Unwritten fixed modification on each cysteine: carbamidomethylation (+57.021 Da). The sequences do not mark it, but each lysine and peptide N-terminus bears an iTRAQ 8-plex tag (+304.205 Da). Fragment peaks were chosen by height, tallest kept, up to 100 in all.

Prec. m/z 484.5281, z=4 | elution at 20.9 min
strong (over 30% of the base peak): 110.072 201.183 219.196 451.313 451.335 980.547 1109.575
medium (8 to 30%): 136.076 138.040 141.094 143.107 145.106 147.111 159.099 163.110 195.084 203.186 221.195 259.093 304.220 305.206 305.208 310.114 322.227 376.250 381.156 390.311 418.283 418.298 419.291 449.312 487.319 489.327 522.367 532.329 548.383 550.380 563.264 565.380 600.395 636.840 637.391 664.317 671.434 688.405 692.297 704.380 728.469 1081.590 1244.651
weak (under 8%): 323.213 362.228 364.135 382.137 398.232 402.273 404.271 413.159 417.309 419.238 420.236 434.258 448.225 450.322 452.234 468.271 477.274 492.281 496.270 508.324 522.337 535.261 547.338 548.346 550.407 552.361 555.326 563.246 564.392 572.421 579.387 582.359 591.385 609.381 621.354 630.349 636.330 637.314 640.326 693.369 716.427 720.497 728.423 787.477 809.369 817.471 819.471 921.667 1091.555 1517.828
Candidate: IS(-h2o)LAGHDEYIVK
Match confidence: 90%
Monoisotopic mass: 1934.1087 Da
Mass error: -13.1 ppm
Bond coverage: 10 of 11
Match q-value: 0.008
Order not shown by the fragments: H6-D7
Peak annotations: y1+ 451.313 | y2+ 550.380 | y11+ 1517.828 | b1+ 418.298 | b2+ 487.319 | b3+ 600.395 | b4+ 671.434 | b5+ 728.469 | b7+ 980.547 | b8+ 1109.575 | b9++ 636.840 | b10++ 693.369 | a8+ 1081.590 | internal GHD 310.114 | internal HDE 382.137 | Imm-H 110.072 | Imm-Y 136.076

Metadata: The sample originates from Arachis hypogaea. Recorded for this sample: run type: fraction series; material: shell; extract: high-pH reversed-phase peptide fraction; itraq channels: mixed treatment conditions. The sample was digested using trypsin. Instrument for these spectra: TripleTOF 5600.